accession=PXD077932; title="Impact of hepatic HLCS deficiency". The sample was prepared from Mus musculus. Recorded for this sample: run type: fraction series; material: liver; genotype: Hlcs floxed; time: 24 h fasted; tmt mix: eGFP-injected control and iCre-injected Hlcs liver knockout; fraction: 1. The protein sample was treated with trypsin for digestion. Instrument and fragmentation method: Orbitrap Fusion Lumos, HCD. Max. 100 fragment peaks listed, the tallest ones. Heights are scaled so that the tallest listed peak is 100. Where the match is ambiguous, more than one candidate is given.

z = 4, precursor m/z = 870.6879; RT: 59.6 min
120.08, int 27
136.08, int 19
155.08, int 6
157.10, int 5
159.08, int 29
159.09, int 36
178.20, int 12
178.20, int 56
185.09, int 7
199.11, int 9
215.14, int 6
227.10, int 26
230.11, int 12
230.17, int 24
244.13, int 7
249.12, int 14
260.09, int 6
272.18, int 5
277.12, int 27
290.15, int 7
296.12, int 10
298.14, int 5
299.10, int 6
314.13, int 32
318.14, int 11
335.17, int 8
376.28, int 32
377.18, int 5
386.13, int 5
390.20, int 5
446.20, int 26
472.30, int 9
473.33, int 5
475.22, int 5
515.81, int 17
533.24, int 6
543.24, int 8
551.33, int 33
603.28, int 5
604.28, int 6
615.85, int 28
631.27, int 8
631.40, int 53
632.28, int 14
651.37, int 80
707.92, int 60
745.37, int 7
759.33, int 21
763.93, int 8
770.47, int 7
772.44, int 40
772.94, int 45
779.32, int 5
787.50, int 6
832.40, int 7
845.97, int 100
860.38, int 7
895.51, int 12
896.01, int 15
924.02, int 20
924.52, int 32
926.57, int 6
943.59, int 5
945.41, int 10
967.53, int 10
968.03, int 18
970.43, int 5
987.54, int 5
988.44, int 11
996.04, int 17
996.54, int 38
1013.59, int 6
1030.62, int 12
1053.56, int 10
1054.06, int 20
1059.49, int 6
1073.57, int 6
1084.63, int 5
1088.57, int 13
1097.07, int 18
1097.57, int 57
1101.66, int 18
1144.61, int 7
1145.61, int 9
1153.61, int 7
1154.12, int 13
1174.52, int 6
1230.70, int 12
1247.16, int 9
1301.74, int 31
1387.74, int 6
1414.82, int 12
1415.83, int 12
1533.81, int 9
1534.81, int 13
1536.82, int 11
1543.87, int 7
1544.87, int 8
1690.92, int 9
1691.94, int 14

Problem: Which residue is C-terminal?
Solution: Lysine, written K.

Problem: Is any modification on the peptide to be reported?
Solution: Yes. Present: a TMT 6/10/11-plex tag on K32.

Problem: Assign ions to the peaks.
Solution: y1 +K[TMT6plex] (376.28) | y4 +PGT (631.40) | y5 +R (787.50) | y7 +GV (943.59) | y7 2+ (472.30) | y8 +S (1030.62) | y8 2+ (515.81) | y9 +A (1101.66) | y9 2+ (551.33) | y10 +E (1230.70) | y10 2+ (615.85) | y11 +A (1301.74) | y11 2+ (651.37) | y12 +I (1414.82) | y12 2+ (707.92) | y13 +E (1543.87) | y13 2+ (772.44) | y14 +F (1690.92) | y14 2+ (845.97) | y15 2+ +V (895.51) | y16 2+ +G (924.02) | y17 2+ +S (967.53) | y18 2+ +G (996.04) | y19 2+ +D (1053.56) | y20 2+ +S (1097.07) | y21 2+ +L (1153.61) | b2 +SA (159.08) | b3 +A (230.11) | b6 +PES (543.24) | b9 +PGY (860.38) | b10 +Q (988.44) | b11 +W (1174.52) | y5-NH3 (770.47) | y7-NH3 (926.57) | y8-NH3 (1013.59) | y9-NH3 (1084.63) | y18-NH3 2+ (987.54) | y20-NH3 2+ (1088.57) | y21-H2O 2+ (1144.61) | b10-H2O (970.43) | int(PG) (155.08) | int(GV) (157.10) | int(SP) (185.09) | int(PE-CO) (199.11) | int(PE) (227.10) | int(SGV) (244.13) | int(FE-CO) (249.12) | int(SDG) (260.09) | int(FE) (277.12) | int(PES-H2O) (296.12) | int(APE) (298.14) | int(PES) (314.13) | int(PGY) (318.14) | int(FEI) (390.20) | int(PGYQ) (446.20) | int(PESPGY) (631.27) | int(PGYQW) (632.28) | int(PGYQWL) (745.37) | imm. F (120.08) | imm. Y (136.08) | imm. W (159.09) | whole tag (230.17) | y13 2+ iso1 (772.94) | y15 2+ iso1 (896.01) | y16 2+ iso1 (924.52) | y17 2+ iso1 (968.03) | y18 2+ iso1 (996.54) | y19 2+ iso1 (1054.06) | y21 2+ iso1 (1154.12) | y12 iso1 (1415.83) | y13 iso1 (1544.87) | y14 iso1 (1691.94)

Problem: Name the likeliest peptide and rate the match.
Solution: {"SAAPESPGYQWLSDGSGVFEIAEASGVRPGTK[TMT6plex]": "almost certain"}

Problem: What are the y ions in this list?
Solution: y1, y4, y5, y7, y8, y9, y10, y11, y12, y13, y14, y15, y16, y17, y18, y19, y20 and y21.

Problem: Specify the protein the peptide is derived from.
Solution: Heat shock protein 75 kDa, mitochondrial (Trap1, Q9CQN1), residues 223 to 254.